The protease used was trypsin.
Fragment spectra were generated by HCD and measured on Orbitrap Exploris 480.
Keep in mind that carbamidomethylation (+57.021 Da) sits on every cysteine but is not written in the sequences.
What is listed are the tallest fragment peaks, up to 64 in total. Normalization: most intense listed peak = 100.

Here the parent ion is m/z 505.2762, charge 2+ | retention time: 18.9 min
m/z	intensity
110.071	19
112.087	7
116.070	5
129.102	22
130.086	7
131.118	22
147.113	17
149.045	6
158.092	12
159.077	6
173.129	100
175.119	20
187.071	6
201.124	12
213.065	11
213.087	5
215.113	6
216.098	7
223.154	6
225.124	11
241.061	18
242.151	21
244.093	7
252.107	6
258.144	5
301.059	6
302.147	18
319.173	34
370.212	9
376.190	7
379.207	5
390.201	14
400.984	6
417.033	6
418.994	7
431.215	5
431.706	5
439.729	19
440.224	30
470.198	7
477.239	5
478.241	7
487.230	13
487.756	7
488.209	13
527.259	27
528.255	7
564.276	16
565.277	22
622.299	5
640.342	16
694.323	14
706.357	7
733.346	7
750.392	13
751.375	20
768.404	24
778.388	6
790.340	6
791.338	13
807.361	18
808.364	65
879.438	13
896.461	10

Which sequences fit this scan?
{"IQQIHNEK": 0.99}

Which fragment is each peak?
imm. H at 110.071; y1-H2O at 129.102; y1-NH3 at 130.086; y1 at 147.113; b2-NH3 at 225.124; b2 at 242.151; y2-H2O at 258.144; b3 at 370.212; y6-NH3(2+) at 376.190; internal QIH at 379.207; y3 at 390.201; y7-H2O(2+) at 439.729; y7-NH3(2+) at 440.224; y4 at 527.259; y5 at 640.342; y6-H2O at 750.392; y6-NH3 at 751.375; y6 at 768.404; y7-NH3 at 879.438; y7 at 896.461

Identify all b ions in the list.
b2 and b3.

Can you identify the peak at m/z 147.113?
The ion observed at m/z 147.113 is y1. It represents the last residue (K), charge 1+.